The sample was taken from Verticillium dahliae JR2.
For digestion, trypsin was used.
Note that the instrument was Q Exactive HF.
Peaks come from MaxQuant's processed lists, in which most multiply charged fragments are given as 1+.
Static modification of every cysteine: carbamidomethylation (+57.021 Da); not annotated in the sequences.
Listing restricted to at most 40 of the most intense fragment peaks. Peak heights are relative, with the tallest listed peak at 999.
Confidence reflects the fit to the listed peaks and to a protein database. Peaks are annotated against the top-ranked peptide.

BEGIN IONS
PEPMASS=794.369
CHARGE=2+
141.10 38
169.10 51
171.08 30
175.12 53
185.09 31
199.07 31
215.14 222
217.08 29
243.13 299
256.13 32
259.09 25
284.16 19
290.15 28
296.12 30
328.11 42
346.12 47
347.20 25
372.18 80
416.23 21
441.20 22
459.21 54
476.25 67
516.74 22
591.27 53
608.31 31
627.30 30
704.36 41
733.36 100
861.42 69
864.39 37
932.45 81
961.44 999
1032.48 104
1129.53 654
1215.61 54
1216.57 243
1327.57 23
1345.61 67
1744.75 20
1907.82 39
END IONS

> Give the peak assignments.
[(141.10, "internal PA-28"), (169.10, "internal PA"), (175.12, "y1"), (185.09, "internal SP"), (199.07, "internal ES-18"), (215.14, "a2"), (217.08, "internal ES"), (243.13, "b2"), (256.13, "internal SPA"), (259.09, "internal EE"), (328.11, "internal EES-18"), (346.12, "internal EES"), (347.20, "y3"), (372.18, "b3"), (441.20, "b4-18"), (459.21, "b4"), (476.25, "y4"), (516.74, "y9^2+"), (591.27, "y5"), (627.30, "b6"), (704.36, "y6"), (864.39, "y7"), (961.44, "y8"), (1032.48, "y9"), (1129.53, "y10"), (1216.57, "y11"), (1345.61, "y12")]

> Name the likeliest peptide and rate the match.
LEESPAPCLDEATR
Confidence in the match: 0.99

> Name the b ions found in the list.
b2, b3, b4 and b6.

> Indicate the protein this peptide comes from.
Methylcrotonoyl-CoA carboxylase subunit alpha (BJF96_g6294, A0A2J8FHI3), residues 272 to 285.

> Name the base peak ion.
For m/z 961.44, the assignment is y8: the last 8 residues (PCLDEATR), charge 1+.

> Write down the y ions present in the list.
y1, y3, y4, y5, y6, y7, y8, y9, y10, y11 and y12.